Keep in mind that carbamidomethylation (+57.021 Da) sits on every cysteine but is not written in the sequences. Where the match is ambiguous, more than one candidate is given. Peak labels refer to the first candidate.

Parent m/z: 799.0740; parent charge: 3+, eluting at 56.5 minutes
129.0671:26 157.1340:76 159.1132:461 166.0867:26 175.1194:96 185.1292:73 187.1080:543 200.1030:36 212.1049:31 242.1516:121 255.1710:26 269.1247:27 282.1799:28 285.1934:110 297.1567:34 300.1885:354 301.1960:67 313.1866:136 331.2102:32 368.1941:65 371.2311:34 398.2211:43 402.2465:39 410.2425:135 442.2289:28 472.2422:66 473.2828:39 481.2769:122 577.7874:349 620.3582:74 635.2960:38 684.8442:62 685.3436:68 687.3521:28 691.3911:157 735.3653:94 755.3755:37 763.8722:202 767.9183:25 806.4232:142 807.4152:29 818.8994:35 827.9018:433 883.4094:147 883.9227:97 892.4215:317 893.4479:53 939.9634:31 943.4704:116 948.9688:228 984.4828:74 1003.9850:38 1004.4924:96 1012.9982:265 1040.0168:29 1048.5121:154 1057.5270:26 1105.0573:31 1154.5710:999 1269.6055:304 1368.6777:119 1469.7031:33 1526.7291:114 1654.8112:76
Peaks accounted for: 129.07 = internal AG, 157.13 = internal LA-CO, 159.11 = a2, 175.12 = y1, 185.13 = internal LA, 187.11 = b2, 200.10 = internal AGA, 212.10 = internal PN, 242.15 = internal LAG, 282.18 = b3-H2O, 300.19 = b3, 313.19 = internal LAGA, 331.21 = y3, 371.23 = b4, 402.25 = y4, 410.24 = b5-H2O, 472.24 = y9 2+, 473.28 = y5, 481.28 = b6-H2O, 577.79 = y11 2+, 620.36 = y6, 635.30 = y12 2+, 684.84 = y13 2+, 685.34 = y13 2+ isotope, 691.39 = y7, 735.37 = y14 2+, 763.87 = y15 2+, 806.42 = y8, 818.90 = y17-H2O 2+, 827.90 = y17 2+, 883.41 = y18-H2O 2+, 883.92 = y18-NH3 2+, 892.42 = y18 2+, 939.96 = y19-H2O 2+, 943.47 = y9, 948.97 = y19 2+, 984.48 = y20 2+, 1003.99 = y21-H2O 2+, 1004.49 = y21-NH3 2+, 1013.00 = y21 2+, 1040.02 = y22-NH3 2+, 1048.51 = y22 2+, 1057.53 = y10, 1105.06 = y23 2+, 1154.57 = y11, 1269.61 = y12, 1368.68 = y13, 1469.70 = y14, 1526.73 = y15, 1654.81 = y17
Top hit: SVLAGALEGAGTVDPNHDAFAAGVR - secure
Calculated monoisotopic mass: 2394.1928 Da
Error: +3.1 ppm
Backbone bonds with an ion: 21 of 24
Protein match: DgoK, 2-dehydro-3-deoxygalactonokinase (dgoK, Q579F6)
Order not shown by the fragments: S1-V2, G9-A10, G23-V24

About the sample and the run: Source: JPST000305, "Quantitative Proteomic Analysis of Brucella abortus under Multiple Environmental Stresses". Organism of origin: Brucella abortus. Sample conditions: strain: 104-M; material: cells. Digested with trypsin. Instrument = Q Exactive.